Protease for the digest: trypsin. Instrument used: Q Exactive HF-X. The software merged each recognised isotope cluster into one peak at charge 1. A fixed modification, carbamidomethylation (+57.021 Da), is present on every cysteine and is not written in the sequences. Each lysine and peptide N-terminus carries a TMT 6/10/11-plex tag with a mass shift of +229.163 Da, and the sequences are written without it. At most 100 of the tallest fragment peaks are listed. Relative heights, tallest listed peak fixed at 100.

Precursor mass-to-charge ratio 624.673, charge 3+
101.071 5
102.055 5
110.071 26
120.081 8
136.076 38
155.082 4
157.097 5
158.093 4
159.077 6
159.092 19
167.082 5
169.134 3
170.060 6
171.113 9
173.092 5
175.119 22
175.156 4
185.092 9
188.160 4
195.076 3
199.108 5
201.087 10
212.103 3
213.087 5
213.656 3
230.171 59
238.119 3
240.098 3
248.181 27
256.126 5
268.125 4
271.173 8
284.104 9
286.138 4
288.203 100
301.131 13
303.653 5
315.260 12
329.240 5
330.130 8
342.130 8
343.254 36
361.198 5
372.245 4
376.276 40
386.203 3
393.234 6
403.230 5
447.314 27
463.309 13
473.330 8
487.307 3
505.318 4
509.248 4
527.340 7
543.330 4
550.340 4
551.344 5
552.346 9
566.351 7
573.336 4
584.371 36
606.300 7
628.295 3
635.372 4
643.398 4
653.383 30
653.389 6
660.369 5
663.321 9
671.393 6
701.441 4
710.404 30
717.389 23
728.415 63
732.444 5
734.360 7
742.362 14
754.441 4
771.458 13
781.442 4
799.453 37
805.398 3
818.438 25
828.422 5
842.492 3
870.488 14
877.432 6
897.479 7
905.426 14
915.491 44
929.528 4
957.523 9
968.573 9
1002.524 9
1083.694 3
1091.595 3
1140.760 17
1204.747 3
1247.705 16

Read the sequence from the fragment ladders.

The precursor, m/z 624.673 with charge state 3+, has neutral mass 1870.997 Da.

We read the y series from the C-terminus, starting from water plus a proton (19.018):
y1 175.119: +156.101 = R
y2 288.203: +113.084 = L/I
y3 403.230: +115.027 = D
y5 573.336: +170.106 = possibly A + V, or G + L/I
y6 660.369: +87.033 = S
y7 717.389: +57.020 = G
y8 818.438: +101.049 = T
y9 915.491: +97.053 = P
y10 1002.524: +87.033 = S
From: last y ion; to: whole peptide (MH+); difference: 869.48 = a stretch of undetermined residues

b series from the N-terminal end, starting value H+ (1.007):
b1 343.254: +342.247 = L/I with the terminal +229.16
b3 527.340: +184.086 = possibly P + S
b5 671.393: +144.053 = possibly G + S
b6 728.415: +57.022 = G
b7 799.453: +71.038 = A
b8 870.488: +71.035 = A
b9 957.523: +87.035 = S

Partial sequence: L<gap 184.086><gap 144.053>GAASPTGS<gap 170.106>DLR. Leu and Ile weigh the same, so both are written L.

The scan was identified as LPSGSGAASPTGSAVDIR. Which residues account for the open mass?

Gap 184.086 -> PS (184.085)
Gap 144.053 -> GS (144.053)
Gap 170.106 -> AV (170.106)
Total: 1870.995 Da calculated, 1870.997 Da from the precursor.

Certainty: 99%
Ion assignments:
- y1 +R, 175.12
- y2 +I, 288.20
- y3 +D, 403.23
- y5 +AV, 573.34
- y6 +S, 660.37
- y7 +G, 717.39
- y8 +T, 818.44
- y9 +P, 915.49
- y10 +S, 1002.52
- b1 +L, 343.25
- b3 +PS, 527.34
- b5 +GS, 671.39
- b6 +G, 728.42
- b7 +A, 799.45
- b8 +A, 870.49
- b9 +S, 957.52
- y1-NH3, 158.09
- y3-NH3, 386.20
- y9-H2O, 897.48
- b4-H2O, 566.35
- b5-H2O, 653.38
- b6-H2O, 710.40
- b7-H2O, 781.44
- a1, 315.26
- a5, 643.40
- a7, 771.46
- a8, 842.49
- a9, 929.53
- int PS-CO, 157.10
- int AS, 159.08
- int PS-H2O, 167.08
- int AV, 171.11
- int PS, 185.09
- int PT, 199.11
- int SPT, 286.14
- cleaved tag, 230.17